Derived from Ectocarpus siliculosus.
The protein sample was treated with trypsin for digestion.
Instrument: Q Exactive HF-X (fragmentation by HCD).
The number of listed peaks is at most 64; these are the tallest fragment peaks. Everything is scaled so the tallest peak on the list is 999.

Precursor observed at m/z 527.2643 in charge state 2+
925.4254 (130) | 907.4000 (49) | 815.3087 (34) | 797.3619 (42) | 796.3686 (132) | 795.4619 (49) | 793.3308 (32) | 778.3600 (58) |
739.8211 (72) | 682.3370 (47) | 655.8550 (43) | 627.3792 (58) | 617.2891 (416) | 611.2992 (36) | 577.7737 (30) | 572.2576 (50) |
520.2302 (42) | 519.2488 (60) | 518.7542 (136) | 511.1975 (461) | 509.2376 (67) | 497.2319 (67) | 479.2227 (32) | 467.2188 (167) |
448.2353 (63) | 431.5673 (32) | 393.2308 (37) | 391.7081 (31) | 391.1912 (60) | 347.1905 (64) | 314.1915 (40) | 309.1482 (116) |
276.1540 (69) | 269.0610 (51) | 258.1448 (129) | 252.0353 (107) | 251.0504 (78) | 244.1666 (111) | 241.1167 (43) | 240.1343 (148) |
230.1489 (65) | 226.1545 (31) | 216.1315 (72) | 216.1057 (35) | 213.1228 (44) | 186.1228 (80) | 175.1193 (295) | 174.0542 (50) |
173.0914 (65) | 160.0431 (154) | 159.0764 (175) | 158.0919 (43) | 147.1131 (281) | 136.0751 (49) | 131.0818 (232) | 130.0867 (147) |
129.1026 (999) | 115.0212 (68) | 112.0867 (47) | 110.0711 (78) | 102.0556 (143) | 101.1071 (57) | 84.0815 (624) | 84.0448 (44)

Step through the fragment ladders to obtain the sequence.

The neutral mass of the precursor (m/z 527.2643, 2+) is 1052.514 Da.

y series read C-terminus first; origin at water plus a proton (19.018):
y1 147.1131: +128.0953 = K
y2 276.1540: +129.0409 = E
y3 347.1905: +71.0365 = A
y4 448.2353: +101.0448 = T
y5 611.2992: +163.0639 = Y
y6 682.3370: +71.0378 = A
y7 796.3686: +114.0316 = N
y8 925.4254: +129.0568 = E
Mass difference, last y ion to MH+: 128.10 = K

We read the b series from the N-terminus, starting from a proton (1.007):
b2 258.1448: +257.1375 = perhaps E + K, or R + T (order unknown)
b(n) 778.3600: +520.2152 = an open gap
b(n) 907.4000: +129.0400 = E
Remaining mass between the last b ion and MH+ - H2O: 128.11 = K

The matching sequence is KENAYTAEK, which has a calculated mass of 1052.514 Da.

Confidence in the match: secure
Peak annotations: 147.1131 y1; 276.1540 y2; 347.1905 y3; 448.2353 y4; 611.2992 y5; 682.3370 y6; 796.3686 y7; 925.4254 y8; 258.1448 b2; 778.3600 b7; 907.4000 b8; 129.1026 y1-18; 130.0867 y1-17; 216.1057 y4-17^2; 240.1343 b2-18; 241.1167 b2-17; 101.1071 a1; 230.1489 a2; 518.7542 precursor-17^2; 84.0448 imm. E-18; 84.0815 imm. K-17; 102.0556 imm. E; 136.0751 imm. Y